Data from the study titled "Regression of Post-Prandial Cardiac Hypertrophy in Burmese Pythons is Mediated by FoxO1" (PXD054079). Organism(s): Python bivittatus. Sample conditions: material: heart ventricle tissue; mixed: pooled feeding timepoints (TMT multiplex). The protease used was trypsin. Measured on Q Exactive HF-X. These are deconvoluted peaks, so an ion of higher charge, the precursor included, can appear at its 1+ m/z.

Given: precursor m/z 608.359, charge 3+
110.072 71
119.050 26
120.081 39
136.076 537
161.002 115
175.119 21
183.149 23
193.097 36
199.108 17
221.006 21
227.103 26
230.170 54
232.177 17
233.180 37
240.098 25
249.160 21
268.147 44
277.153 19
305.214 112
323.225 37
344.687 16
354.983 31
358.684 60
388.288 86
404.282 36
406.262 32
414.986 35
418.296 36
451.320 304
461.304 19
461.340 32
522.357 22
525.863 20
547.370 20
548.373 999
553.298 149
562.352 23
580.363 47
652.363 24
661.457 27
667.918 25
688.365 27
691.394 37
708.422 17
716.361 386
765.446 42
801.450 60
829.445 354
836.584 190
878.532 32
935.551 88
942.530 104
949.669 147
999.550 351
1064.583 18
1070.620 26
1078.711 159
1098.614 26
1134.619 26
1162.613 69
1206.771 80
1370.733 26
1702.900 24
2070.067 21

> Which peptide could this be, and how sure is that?
[TMTpro]-TM[Oxidation]YLLGYIPK[TMTpro]
Assignment confidence: 0.99

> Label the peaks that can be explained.
451.32 is y1 | 548.37 is y2 | 661.46 is y3 | 406.26 is b1 | 553.30 is b2 | 716.36 is b3 | 829.45 is b4 | 942.53 is b5 | 999.55 is b6 | 1162.61 is b7 | 652.36 is b3-CH4SO | 765.45 is b4-CH4SO | 878.53 is b5-CH4SO | 935.55 is b6-CH4SO | 1098.61 is b7-CH4SO | 688.37 is a3 | 801.45 is a4 | 1134.62 is a7 | 249.16 is int(YL-CO) | 277.15 is int(YL) | 136.08 is immonium Y | 305.21 is whole tag

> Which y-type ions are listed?
y1, y2 and y3.

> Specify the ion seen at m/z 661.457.
m/z 661.457 = y3; the last 3 residues (IPK), charge 1+.

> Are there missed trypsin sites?
No missed sites.

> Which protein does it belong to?
Coatomer subunit beta' (COPB2, A0A9F3W323), residues 560 to 569.